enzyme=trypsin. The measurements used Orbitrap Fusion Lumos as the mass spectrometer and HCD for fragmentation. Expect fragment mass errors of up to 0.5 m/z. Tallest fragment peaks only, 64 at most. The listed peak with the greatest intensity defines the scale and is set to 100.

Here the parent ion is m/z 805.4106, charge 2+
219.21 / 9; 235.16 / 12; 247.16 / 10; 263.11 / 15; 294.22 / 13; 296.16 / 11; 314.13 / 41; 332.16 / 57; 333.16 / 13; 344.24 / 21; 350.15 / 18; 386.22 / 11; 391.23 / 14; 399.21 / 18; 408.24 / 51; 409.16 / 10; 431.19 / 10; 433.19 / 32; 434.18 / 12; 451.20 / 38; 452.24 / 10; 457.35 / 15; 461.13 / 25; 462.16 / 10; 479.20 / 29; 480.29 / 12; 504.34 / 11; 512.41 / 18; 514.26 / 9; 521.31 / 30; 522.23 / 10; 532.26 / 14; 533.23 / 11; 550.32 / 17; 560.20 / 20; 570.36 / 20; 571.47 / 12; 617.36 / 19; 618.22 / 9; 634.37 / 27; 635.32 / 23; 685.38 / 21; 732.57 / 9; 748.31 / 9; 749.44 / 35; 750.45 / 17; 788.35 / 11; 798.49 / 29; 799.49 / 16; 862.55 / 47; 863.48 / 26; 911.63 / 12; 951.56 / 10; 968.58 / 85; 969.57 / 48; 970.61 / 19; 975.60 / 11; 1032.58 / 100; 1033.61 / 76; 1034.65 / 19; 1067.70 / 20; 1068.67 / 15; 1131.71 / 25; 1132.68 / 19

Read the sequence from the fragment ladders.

Neutral precursor mass: 1608.807 Da, from m/z 805.4106 at charge 2+.

y series read C-terminus first; origin at water plus a proton (19.018):
y2 294.22: +275.20 = a gap, perhaps F + K/Q, or K/Q + M(+15.99)
y3 408.24: +114.02 = N
y4 521.31: +113.07 = L/I
y5 634.37: +113.06 = L/I
y6 749.44: +115.07 = D
y7 862.55: +113.11 = L/I
y8 975.60: +113.05 = L/I
y9 1032.58: +56.98 = G
y10 1131.71: +99.13 = V
The gap from the last y ion to the whole peptide (MH+) is 478.10, which corresponds to a stretch that the mass alone does not identify

The b series goes from the N-terminus, and its starting value is a proton (1.007):
b 332.16: +331.15 = a stretch that the mass alone does not identify
b 479.20: +147.04 = F
b 635.32: +156.12 = a gap, perhaps R, or G + V
b 748.31: +112.99 = L/I

What the steps support is [gap 331.15]FVGLLDLLN[gap 275.20]; they leave the rest open. Read L as L or I.

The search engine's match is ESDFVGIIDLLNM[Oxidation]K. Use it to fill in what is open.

331.15 = ESD (calculated 331.102)
275.20 = M[Oxidation]K (calculated 275.130)
Peptide mass: 1608.807 Da (calculated).

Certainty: 0.99
Explained peaks: 294.22: y2; 314.13: b3-H2O; 332.16: b3; 391.23: y3-NH3; 408.24: y3; 409.16: y3 isotope; 451.20: a4; 461.13: b4-H2O; 462.16: b4-H2O isotope; 479.20: b4; 480.29: b4 isotope; 504.34: y4-NH3; 521.31: y4; 522.23: y4 isotope; 550.32: a5; 560.20: b5-H2O; 617.36: y5-NH3 or b6-H2O; 634.37: y5; 635.32: b6; 748.31: b7; 749.44: y6; 750.45: y6 isotope; 862.55: y7; 863.48: y7 isotope; 975.60: y8; 1032.58: y9; 1033.61: y9 isotope; 1131.71: y10; 1132.68: y10 isotope